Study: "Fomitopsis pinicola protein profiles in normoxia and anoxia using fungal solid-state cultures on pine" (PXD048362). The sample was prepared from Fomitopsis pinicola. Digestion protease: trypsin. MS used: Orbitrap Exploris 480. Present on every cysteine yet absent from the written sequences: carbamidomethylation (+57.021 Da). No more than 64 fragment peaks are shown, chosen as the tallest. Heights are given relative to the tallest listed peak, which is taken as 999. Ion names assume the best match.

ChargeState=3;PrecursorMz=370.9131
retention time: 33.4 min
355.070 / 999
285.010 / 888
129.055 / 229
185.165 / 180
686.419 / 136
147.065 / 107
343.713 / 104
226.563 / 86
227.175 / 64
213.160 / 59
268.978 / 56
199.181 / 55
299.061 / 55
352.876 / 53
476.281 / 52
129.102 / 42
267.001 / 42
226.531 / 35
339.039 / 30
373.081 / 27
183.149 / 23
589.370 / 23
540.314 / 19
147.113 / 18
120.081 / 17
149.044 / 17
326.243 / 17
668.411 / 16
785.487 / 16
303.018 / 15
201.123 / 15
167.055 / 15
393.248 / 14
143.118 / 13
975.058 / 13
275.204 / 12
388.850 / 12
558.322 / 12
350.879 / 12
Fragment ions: 147.113 is y1 +K, 275.204 is y2 +K, 476.281 is y4 +SN, 589.370 is y5 +L, 686.419 is y6 +P, 343.713 is y6++, 785.487 is y7 +V, 393.248 is y7++, 213.160 is b2 +VL, 326.243 is b3 +I, 129.102 is y1-H2O, 668.411 is y6-H2O, 185.165 is a2
Matches:
- VLIVPLSNKK | 99%
Precursor mass error: +0.2 ppm
Explained intensity: 19%
Cleavages seen: 7 of 9
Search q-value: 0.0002
Source protein: glycine--tRNA ligase (FOMPIDRAFT_1112855, S8EPC4)
Residues: 542-551
Precursor neutral mass: 1109.717 Da
Order not shown by the fragments: V1-L2, S7-N8